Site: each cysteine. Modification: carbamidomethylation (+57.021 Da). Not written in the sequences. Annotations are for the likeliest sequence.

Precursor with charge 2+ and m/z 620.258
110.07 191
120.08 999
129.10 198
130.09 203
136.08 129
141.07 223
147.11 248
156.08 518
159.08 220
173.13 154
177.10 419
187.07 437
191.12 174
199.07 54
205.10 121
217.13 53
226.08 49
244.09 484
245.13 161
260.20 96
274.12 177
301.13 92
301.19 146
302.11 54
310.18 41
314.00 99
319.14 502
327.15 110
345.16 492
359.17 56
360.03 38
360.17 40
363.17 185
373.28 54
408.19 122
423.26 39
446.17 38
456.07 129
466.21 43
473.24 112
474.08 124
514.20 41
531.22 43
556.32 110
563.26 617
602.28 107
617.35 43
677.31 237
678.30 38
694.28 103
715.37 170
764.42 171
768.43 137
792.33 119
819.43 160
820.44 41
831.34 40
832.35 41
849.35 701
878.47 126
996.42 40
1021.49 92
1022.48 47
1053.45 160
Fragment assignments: 110.07 imm. H, 120.08 imm. F, 136.08 imm. Y, 156.08 y1+, 159.08 a2+, 177.10 internal GF-CO, 187.07 b2+, 205.10 internal GF, 217.13 internal PF-CO, 226.08 b3-H2O+, 244.09 b3+, 245.13 internal PF, 301.13 y2-H2O+, 319.14 y2+, 359.17 internal NPF, 408.19 internal PFY, 466.21 y3+, 563.26 y4+, 677.31 y5+, 792.33 y6+, 831.34 y7-H2O+, 832.35 y7-H2O+ M+1, 849.35 y7+, 996.42 y8+, 1053.45 y9+
Call: ADGFGDNPFYH
P(correct): 0.99
Could also be: nothing close
Chemical formula: C57H70N14O18
Calculated mass: 1238.4993 Da
Intensity explained: 58%
Bonds covered: 9 of 10
From protein: Thialysine N-epsilon-acetyltransferase (SAT2, Q96F10)
Organism: Homo sapiens
Residues whose order the peaks leave open: A1-D2

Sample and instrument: The sample was taken from Homo sapiens. For these spectra the fragmentation method was HCD.